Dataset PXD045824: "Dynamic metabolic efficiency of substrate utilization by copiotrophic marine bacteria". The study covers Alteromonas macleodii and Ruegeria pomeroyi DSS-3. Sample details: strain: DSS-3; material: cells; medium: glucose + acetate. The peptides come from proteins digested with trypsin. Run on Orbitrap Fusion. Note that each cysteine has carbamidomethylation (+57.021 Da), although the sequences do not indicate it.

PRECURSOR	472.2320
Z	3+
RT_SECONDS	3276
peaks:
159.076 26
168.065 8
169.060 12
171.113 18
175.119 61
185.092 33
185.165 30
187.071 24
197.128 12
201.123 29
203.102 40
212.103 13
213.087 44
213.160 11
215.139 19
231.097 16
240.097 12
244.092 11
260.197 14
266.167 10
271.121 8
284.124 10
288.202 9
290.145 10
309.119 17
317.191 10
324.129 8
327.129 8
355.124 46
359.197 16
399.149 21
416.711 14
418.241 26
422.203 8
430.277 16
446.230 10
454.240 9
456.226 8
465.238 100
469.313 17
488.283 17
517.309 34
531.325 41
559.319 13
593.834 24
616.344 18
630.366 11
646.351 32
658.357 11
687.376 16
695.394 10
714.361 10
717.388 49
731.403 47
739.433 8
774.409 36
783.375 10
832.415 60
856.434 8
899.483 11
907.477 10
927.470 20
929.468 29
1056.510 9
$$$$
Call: EGADIPDADIKDR 0.99
Chemical formula: C58H95N17O24; Error: +0.4 ppm; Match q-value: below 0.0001; Observed mass: 1413.674 Da; Stretches of unproven order: E1-G2, A3-I5
What each peak is: a2 (159.076), b2-H2O (169.060), y1 (175.119), internal PD-CO (185.092), b2 (187.071), internal PD (213.087), b3-H2O (240.097), internal GAD (244.092), y4++ (266.167), internal PDA (284.124), y2 (290.145), b4-H2O (355.124), y6++ (359.197), internal PDAD (399.149), y7++ (416.711), y3 (418.241), y8++ (465.238), y4 (531.325), y5 (646.351), y6 (717.388), y7 (832.415), y8 (929.468)